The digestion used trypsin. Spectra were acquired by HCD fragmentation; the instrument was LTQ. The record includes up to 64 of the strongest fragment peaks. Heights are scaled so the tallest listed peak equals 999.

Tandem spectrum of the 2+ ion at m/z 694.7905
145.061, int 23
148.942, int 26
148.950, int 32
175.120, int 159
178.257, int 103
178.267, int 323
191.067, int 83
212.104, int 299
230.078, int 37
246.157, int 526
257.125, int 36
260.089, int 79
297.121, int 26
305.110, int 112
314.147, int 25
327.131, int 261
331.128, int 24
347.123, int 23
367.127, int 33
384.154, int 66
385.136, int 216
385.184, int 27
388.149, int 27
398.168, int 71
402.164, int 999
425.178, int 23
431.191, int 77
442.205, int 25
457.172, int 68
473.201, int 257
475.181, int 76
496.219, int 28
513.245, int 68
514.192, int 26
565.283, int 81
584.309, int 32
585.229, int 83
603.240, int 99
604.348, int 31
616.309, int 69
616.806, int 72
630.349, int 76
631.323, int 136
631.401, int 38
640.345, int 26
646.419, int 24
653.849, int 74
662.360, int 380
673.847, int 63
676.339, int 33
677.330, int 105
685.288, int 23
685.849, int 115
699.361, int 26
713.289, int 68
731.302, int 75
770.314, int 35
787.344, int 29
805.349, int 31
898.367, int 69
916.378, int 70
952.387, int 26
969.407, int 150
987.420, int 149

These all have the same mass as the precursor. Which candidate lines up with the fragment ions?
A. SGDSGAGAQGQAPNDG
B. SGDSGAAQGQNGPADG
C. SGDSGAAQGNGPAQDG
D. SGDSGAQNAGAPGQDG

A. b and y ions matched: 12 for A, 6 for B, 6 for C and 8 for D.

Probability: 99%
Explained peaks: 191.067 = y2 | 305.110 = y3 | 402.164 = y4 | 473.201 = y5 | 145.061 = b2 | 260.089 = b3 | 347.123 = b4 | 475.181 = b6 | 603.240 = b8 | 731.302 = b9 | 916.378 = b11 | 987.420 = b12 | 384.154 = y4-H2O | 385.136 = y4-NH3 | 457.172 = b6-H2O | 514.192 = b7-H2O | 585.229 = b8-H2O | 713.289 = b9-H2O | 770.314 = b10-H2O | 898.367 = b11-H2O | 969.407 = b12-H2O | 212.104 = int. PN | 230.078 = int. ND | 257.125 = int. GAQ | 314.147 = int. QGQ | 327.131 = int. PND | 331.128 = int. DSGA | 385.184 = int. AQGQ | 398.168 = int. APND